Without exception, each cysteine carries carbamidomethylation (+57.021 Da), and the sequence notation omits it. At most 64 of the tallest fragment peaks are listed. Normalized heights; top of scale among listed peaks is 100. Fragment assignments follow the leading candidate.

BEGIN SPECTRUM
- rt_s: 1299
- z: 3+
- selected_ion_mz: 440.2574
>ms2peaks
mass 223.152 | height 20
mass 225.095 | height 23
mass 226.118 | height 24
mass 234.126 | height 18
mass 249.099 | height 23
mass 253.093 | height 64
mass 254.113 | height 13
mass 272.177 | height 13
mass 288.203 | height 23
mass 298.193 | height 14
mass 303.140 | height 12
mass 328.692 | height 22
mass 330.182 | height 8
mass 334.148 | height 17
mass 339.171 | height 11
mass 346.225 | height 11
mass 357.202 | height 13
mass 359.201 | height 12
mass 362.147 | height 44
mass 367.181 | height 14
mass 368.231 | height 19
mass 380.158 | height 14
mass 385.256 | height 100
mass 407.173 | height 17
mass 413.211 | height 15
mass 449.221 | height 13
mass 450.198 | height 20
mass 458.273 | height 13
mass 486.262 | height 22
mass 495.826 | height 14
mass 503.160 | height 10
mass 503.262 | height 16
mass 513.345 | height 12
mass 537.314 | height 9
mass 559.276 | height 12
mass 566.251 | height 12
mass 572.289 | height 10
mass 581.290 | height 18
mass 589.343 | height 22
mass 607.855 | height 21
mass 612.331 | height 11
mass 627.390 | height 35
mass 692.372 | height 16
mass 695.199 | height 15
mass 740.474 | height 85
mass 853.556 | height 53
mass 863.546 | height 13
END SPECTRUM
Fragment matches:
mz,ion
288.203,y2
385.256,y3
513.345,y4
627.390,y5
740.474,y6
853.556,y7
692.372,b6
368.231,y3-NH3
225.095,b4-NH3²⁺
Likeliest peptide: NVDHILNKPIR (prob. 0.99)
Modifications: none; Mass error: -1.0 ppm; Explained intensity: 36%; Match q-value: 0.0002; Species: Arabidopsis thaliana; Neutral mass: 1317.750 Da

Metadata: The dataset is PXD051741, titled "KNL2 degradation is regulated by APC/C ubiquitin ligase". The biological material was derived from Arabidopsis thaliana. The sample: extract: IgG bead affinity purification, in-gel tryptic digest. Digestion was done with trypsin. These spectra were measured on maXis.